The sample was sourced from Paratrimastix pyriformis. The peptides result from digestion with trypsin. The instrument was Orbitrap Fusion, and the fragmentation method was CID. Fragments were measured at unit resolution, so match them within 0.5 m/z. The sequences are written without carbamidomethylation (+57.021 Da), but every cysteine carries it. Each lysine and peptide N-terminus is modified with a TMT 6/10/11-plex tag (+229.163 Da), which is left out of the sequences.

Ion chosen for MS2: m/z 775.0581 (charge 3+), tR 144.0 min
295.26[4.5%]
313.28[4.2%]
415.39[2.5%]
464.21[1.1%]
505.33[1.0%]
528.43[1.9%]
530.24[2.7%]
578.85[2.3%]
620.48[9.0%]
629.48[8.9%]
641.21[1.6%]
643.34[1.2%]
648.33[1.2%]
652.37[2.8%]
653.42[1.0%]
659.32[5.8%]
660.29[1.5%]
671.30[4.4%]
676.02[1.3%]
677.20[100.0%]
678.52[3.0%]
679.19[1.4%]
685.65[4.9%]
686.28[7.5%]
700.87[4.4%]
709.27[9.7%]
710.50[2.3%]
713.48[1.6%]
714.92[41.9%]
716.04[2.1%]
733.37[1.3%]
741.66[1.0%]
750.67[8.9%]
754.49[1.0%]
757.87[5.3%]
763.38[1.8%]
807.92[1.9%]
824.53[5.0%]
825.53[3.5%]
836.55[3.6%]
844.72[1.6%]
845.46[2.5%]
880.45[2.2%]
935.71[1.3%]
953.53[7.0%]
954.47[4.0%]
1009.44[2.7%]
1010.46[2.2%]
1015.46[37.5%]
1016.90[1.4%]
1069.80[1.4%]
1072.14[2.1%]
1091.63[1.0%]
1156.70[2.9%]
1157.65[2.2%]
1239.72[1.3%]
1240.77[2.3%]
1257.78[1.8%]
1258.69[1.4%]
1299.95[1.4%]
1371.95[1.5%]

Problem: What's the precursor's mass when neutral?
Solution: The calculation (m/z − 1.00728) × 3 returns 2322.152 Da.

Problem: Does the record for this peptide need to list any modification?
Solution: Nope.

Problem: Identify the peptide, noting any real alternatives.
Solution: EMQDFEFTIEDGKLY, probability 99%

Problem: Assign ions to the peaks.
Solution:
mz,ion
295.26,y2
578.85,b7^2
620.48,b8-H2O^2
629.48,b8^2
652.37,y3
653.42,y3 isotope
677.20,b9-H2O^2
709.27,y4
750.67,b10^2
824.53,y5
825.53,y5 isotope
836.55,b12^2
880.45,b5
953.53,y6
954.47,y6 isotope
1009.44,b6
1010.46,b6 isotope
1015.46,b13^2
1156.70,b7
1157.65,b7 isotope

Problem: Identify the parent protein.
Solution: Pyruvate, phosphate dikinase (PPDK, A0SNX6), residues 312 to 326.

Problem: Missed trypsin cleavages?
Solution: Cleavage was missed after K13, for a total of 1.